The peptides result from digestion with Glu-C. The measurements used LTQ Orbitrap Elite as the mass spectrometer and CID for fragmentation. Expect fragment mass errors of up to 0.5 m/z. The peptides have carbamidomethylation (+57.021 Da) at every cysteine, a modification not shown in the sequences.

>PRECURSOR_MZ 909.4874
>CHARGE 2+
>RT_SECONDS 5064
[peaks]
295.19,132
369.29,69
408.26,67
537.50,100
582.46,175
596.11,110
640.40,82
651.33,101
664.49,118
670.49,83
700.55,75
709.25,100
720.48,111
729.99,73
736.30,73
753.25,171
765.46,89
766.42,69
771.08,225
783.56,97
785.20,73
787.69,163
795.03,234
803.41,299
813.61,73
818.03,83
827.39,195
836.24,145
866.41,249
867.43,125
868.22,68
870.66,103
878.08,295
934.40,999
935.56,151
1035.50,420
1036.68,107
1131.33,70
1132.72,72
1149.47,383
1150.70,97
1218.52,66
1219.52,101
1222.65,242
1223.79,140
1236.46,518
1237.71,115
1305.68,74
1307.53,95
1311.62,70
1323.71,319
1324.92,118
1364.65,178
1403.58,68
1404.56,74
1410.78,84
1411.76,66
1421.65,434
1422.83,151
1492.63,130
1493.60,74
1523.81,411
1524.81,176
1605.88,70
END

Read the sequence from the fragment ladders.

The neutral mass calculated from the precursor m/z 909.4874 and charge 2+ is 1816.960 Da.

y ladder (C-terminus first), start = water + proton (19.018):
y2 295.19: +276.17 = tentatively E + F, or E + M(+15.99), or L/I + Y, order unknown
y3 408.26: +113.07 = L/I
y5 596.11: +187.85 = tentatively G + M, or S + T, order unknown
y6 709.25: +113.14 = L/I
y8 934.40: +225.15 = tentatively K/Q + P, order unknown
y9 1035.50: +101.10 = T
y10 1149.47: +113.97 = N
y11 1236.46: +86.99 = S
y12 1307.53: +71.07 = A
y13 1364.65: +57.12 = G
y14 1421.65: +57.00 = G
y15 1492.63: +70.98 = A
y16 1605.88: +113.25 = L/I
Remainder from the last y ion to MH+: 212.09 = tentatively D + P, or L/I + V, order unknown

b series | from N-terminus | start H+ (1.007):
b? 582.46: +581.45 = an unread stretch
b? 1222.65: +640.19 = an unread stretch
b? 1323.71: +101.06 = T
b? 1410.78: +87.07 = S
b? 1523.81: +113.03 = L/I
The gap from the last b ion to the whole peptide (MH+, less water) is 276.15, which corresponds to tentatively E + F, or E + M(+15.99), or L/I + Y, order unknown

That gives (212.09 Da)LAGGASNT(225.15 Da)LTSL(276.17 Da); these steps do not settle the rest. L stands for leucine or isoleucine, which have the same mass.

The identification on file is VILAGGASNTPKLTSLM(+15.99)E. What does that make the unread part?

- VI: calculated 212.152, observed 212.09
- PK: calculated 225.148, observed 225.15
- M(+15.99)E: calculated 276.078, observed 276.17
The whole peptide comes to 1816.960 Da, against 1816.960 measured.

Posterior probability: 0.99
Ion assignments: 295.19 y_2+; 369.29 a_4+; 408.26 y_3+; 582.46 b_7+; 596.11 y_5+; 651.33 b_8-H2O+; 709.25 y_6+; 765.46 b_9-H2O+; 803.41 y_16++; 866.41 b_10-H2O+; 934.40 y_8+; 935.56 y_8+ 13C; 1035.50 y_9+; 1036.68 y_9+ 13C; 1149.47 y_10+; 1218.52 y_11-H2O+; 1219.52 y_11-NH3+; 1222.65 b_13+; 1223.79 b_13+ 13C; 1236.46 y_11+; 1305.68 b_14-H2O+; 1307.53 y_12+; 1323.71 b_14+; 1364.65 y_13+; 1403.58 y_14-H2O+; 1404.56 y_14-NH3+; 1410.78 b_15+; 1411.76 b_15+ 13C; 1421.65 y_14+; 1422.83 y_14+ 13C; 1492.63 y_15+; 1493.60 y_15+ 13C; 1523.81 b_16+; 1524.81 b_16+ 13C; 1605.88 y_16+